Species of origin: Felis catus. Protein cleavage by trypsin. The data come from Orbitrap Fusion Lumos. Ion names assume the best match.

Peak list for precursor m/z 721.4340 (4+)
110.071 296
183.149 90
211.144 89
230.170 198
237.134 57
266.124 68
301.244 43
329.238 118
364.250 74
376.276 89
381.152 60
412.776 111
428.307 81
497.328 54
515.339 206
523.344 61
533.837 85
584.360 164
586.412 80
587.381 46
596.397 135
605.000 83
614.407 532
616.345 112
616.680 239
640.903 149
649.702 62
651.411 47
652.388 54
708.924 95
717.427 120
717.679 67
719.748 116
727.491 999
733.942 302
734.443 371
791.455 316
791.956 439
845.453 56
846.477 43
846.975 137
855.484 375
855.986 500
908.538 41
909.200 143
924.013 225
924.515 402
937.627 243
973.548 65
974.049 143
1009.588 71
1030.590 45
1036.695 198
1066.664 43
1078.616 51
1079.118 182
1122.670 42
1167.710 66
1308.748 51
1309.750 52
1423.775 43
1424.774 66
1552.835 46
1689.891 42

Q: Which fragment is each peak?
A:
- y1 +K(tmt), 376.276
- y2 +F, 523.344
- y3 +E, 652.388
- y5 +GK(tmt), 1066.664
- y5++, 533.837
- y6 +T, 1167.710
- y6++, 584.360
- y7++ +L, 640.903
- y8++ +W, 733.942
- y9++ +D, 791.455
- y10++ +Q, 855.484
- y11++ +H, 924.013
- y11+++, 616.345
- y12++ +V, 973.548
- y14++ +PI, 1078.616
- b1 +(tmt)-V, 329.238
- b2 +V, 428.307
- b3 +S, 515.339
- b4 +V, 614.407
- b5 +L, 727.491
- b7 +PI, 937.627
- b8 +V, 1036.695
- b9++ +H, 587.381
- b10++ +Q, 651.411
- b11++ +D, 708.924
- y10-H2O++, 846.477
- y10-NH3++, 846.975
- b3-H2O, 497.328
- b4-H2O, 596.397
- a1, 301.244
- a4, 586.412
- internal LP-CO, 183.149
- internal LP, 211.144
- internal VH, 237.134
- internal HQ, 266.124
- internal HQD, 381.152
- imm(H), 110.071
- tag ion, 230.170
- y11+++ M+1, 616.680
- y8++ M+1, 734.443
- y9++ M+1, 791.956
- y10++ M+1, 855.986
- y11++ M+1, 924.515
- y12++ M+1, 974.049

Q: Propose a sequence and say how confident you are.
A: {"(tmt)-VVSVLPIVHQDWLTGK(tmt)EFK(tmt)": 0.99}

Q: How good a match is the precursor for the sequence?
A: Error +1.1 ppm vs. calculated m/z 721.4332.

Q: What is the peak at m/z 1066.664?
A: m/z 1066.664 represents y5, namely the last 5 residues (GKEFK), charge 1+.